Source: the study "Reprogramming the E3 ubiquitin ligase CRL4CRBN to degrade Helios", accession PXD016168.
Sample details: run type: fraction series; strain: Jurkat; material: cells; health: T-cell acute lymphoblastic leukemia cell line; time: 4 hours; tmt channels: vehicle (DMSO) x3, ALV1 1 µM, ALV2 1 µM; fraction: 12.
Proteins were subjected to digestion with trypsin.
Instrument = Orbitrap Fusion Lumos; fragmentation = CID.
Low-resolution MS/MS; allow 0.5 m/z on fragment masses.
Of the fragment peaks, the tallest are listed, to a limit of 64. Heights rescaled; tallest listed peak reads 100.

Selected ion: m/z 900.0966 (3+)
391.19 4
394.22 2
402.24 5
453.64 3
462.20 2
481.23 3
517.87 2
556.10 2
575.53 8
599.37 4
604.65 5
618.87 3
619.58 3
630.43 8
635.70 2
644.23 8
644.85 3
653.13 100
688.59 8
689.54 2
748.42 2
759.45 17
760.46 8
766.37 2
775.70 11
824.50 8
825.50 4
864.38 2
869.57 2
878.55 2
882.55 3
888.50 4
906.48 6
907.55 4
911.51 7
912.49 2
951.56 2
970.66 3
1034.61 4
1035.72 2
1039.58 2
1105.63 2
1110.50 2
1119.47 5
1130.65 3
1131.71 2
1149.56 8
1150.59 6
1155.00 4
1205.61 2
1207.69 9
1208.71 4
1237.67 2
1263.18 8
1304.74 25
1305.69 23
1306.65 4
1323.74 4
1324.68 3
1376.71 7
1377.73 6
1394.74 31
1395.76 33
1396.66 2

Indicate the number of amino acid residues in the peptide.
It contains 23 residues.

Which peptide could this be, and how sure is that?
[TMT6plex]-ATPMEFQDSSAPPAQSPQHATDR
Posterior probability: 99%
Lower-ranked matches: nothing close

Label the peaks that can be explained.
y12^2+ 653.13, b11 iso1 1395.76, b11 1394.74, y12 1304.74, b5 759.45, y15^2+ 775.70, y11 1207.69, y12-H2O^2+ or y12-NH3^2+ 644.23, b5 iso1 760.46, y7 824.50, b4 630.43, y13^2+ 688.59, y8 911.51, b11-H2O 1376.71, b6 906.48, b2 402.24, y11 iso1 1208.71, y3 391.19, y7 iso1 825.50, b7 1034.61, b10 1323.74, b6 iso1 907.55, y5 599.37, b10 iso1 1324.68, y18^2+ 970.66, y8 iso1 912.49, b7 iso1 1035.72, y9 1039.58

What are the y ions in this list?
y3, y5, y7, y8, y9, y11, y12, y13, y15 and y18.